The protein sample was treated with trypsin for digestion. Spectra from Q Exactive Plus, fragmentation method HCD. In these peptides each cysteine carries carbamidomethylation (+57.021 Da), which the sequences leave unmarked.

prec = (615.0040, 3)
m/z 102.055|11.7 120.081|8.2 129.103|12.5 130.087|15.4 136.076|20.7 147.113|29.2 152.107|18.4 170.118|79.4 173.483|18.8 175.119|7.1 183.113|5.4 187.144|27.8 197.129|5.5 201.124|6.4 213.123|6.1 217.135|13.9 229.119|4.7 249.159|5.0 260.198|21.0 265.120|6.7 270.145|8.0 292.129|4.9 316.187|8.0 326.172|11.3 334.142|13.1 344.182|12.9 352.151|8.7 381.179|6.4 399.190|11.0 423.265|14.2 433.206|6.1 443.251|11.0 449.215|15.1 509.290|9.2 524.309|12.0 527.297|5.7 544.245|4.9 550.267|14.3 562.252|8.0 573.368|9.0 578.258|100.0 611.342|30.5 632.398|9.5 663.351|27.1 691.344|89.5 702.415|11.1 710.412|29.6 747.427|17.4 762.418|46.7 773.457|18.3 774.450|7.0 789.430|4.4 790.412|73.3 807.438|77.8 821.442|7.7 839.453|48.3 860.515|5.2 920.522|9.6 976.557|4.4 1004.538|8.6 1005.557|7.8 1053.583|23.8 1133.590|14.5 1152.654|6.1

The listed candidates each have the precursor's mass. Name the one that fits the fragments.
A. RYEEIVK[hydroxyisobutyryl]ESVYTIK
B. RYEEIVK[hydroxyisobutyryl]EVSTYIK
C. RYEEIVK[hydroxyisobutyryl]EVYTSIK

Option: B; peptide: RYEEIVK[hydroxyisobutyryl]EVSTYIK.

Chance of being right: 0.90
Labelled peaks: 102.06 immonium E; 129.10 y(1)-H2O; 130.09 y(1)-NH3; 136.08 immonium Y; 147.11 y(1); 201.12 EV-CO internal; 229.12 EV internal; 260.20 y(2); 265.12 TY internal; 316.19 K[hydroxyisobutyryl]E-CO internal; 326.17 K[hydroxyisobutyryl]E-H2O internal; 334.14 STY-H2O internal; 344.18 K[hydroxyisobutyryl]E internal; 352.15 STY internal; 423.27 y(3); 443.25 VK[hydroxyisobutyryl]E internal; 449.22 b(3); 524.31 y(4); 527.30 y(8)++; 550.27 a(4); 578.26 b(4); 611.34 y(5); 663.35 a(5); 691.34 b(5); 710.41 y(6); 762.42 y(12)++; 790.41 b(6); 821.44 y(7)-H2O; 839.45 y(7); 1004.54 b(7); 1053.58 y(8); 1133.59 b(8); 1152.65 y(9)